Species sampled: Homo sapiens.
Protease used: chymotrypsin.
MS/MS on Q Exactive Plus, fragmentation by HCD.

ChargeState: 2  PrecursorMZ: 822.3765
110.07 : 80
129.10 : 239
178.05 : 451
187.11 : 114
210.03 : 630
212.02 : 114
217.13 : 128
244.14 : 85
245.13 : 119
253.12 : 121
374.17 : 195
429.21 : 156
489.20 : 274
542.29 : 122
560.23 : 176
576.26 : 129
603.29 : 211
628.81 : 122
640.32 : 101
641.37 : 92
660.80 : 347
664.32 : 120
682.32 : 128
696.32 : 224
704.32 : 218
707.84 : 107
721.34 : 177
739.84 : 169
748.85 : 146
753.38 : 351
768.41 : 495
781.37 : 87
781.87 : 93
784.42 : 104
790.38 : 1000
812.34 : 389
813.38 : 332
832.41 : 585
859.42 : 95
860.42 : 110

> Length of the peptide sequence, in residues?
Residue count: 14.

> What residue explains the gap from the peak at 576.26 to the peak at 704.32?
gap=128.06; residue=glutamine (Q); residue mass=128.06

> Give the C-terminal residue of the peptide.
Phenylalanine, symbol F.

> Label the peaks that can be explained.
253.12 -> y2 +SF; 812.34 -> y7; 244.14 -> b2 +SR; 429.21 -> b4 +GQ; 576.26 -> b5 +M[+15.9949]; 704.32 -> b6 +Q; 832.41 -> b7 +K; 603.29 -> b10^2 +PFE; 660.80 -> b11^2 +D; 696.32 -> b12^2 +A; 739.84 -> b13^2 +S; 640.32 -> b6-CH4SO; 768.41 -> b7-CH4SO; 790.38 -> precursor-CH4SO^2; 813.38 -> precursor-H2O^2; 374.17 -> int(PFE); 489.20 -> int(PFED); 560.23 -> int(PFEDA)

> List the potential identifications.
SRGQM[+15.9949]QKPFEDASF (0.99)

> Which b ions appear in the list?
b2, b4, b5, b6, b7, b10, b11, b12 and b13.

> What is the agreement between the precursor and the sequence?
Calculated m/z: 822.3778; error: -1.5 ppm.

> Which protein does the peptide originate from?
Peptidyl-prolyl cis-trans isomerase NIMA-interacting 1 (PIN1, Q13526), residues 126 to 139.